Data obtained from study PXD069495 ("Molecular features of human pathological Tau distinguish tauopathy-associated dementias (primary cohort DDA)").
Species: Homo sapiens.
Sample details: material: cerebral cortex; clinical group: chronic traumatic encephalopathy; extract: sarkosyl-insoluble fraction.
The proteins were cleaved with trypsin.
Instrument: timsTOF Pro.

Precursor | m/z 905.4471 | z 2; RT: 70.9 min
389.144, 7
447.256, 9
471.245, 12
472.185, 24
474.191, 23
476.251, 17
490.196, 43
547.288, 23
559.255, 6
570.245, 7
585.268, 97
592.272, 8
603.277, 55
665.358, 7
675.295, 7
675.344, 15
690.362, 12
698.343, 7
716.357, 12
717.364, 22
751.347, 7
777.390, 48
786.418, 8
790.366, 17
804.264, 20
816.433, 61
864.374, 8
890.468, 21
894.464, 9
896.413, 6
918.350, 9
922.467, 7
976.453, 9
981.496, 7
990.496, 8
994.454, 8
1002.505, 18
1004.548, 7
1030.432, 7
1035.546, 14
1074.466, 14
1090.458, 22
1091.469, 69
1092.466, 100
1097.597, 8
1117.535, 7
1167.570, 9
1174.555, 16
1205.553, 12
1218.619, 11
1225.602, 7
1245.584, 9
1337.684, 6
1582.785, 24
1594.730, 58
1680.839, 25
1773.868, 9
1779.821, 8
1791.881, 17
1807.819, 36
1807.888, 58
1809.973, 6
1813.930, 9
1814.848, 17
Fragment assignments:
ion	m/z
b5-H2O	476.251
b6-H2O	547.288
b8-H2O	675.344
b9-H2O	790.366
y7	816.433
b10-H2O	976.453
b10	994.454
y8	1002.505
y9	1117.535
y10	1174.555
y11	1245.584
y16	1680.839
Leading candidate: EPPLGAAGDWPPC[Propionamide]LSTK, 0.90
Precursor mass error: +1.6 ppm
Intensity explained: 18%
Protein: Microtubule-associated protein 1A (MAP1A, P78559)
Taxon: Homo sapiens
Precursor neutral mass: 1808.880 Da
Stretches of unproven order: P2-A6, P11-K17